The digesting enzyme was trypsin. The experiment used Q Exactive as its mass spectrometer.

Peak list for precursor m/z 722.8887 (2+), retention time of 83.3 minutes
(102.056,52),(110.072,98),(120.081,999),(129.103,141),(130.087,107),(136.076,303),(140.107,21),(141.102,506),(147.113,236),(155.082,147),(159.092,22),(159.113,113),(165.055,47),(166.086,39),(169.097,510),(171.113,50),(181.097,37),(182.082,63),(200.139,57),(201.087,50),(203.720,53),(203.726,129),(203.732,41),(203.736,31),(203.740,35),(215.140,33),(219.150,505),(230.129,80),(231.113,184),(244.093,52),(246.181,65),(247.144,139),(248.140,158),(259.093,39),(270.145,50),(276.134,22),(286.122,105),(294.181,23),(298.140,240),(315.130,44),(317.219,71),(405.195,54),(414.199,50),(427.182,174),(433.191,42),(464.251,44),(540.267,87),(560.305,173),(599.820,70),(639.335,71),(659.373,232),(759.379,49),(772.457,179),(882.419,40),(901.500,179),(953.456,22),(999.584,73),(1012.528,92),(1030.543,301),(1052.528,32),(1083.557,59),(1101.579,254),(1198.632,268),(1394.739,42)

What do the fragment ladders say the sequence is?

Since the precursor at m/z 722.8887 has charge 2+, its neutral mass is 1443.763 Da.

The y-ion series, read from the C-terminus, with a start of 19.018 (water plus a proton):
y1 147.113: +128.095 = K
y2 246.181: +99.068 = V
y3 317.219: +71.038 = A
y5 560.305: +243.086 = a gap, perhaps D + Q, or E + N, or G + W
y6 659.373: +99.068 = V
y7 772.457: +113.084 = L/I
y8 901.500: +129.043 = E
y9 1030.543: +129.043 = E
y10 1101.579: +71.036 = A
y11 1198.632: +97.053 = P
Beyond the last y ion, up to the whole peptide (MH+): 246.14 = a gap, perhaps F + V

These singly charged ions give only part of the sequence: (246.14 Da)PAEELV(243.086 Da)AVK. L stands for leucine or isoleucine, which have the same mass.

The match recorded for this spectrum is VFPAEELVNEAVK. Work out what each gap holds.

246.14 = VF (calculated 246.137)
243.086 = NE (calculated 243.086)
Peptide mass: 1443.761 Da (calculated).

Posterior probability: 99%
Explained peaks: 102.056: imm(E); 120.081: imm(F); 129.103: y1-H2O; 130.087: y1-NH3; 141.102: internal PA-CO; 147.113: y1; 169.097: internal PA; 171.113: internal AV; 201.087: internal AE; 219.150: a2; 244.093: internal NE; 246.181: y2; 247.144: b2; 259.093: internal EE; 298.140: internal PAE; 315.130: internal NEA; 317.219: y3; 414.199: internal VNEA; 427.182: internal PAEE; 540.267: internal PAEEL; 560.305: y5; 599.820: y11++; 639.335: internal PAEELV; 659.373: y6; 772.457: y7; 901.500: y8; 1012.528: y9-H2O; 1030.543: y9; 1101.579: y10; 1198.632: y11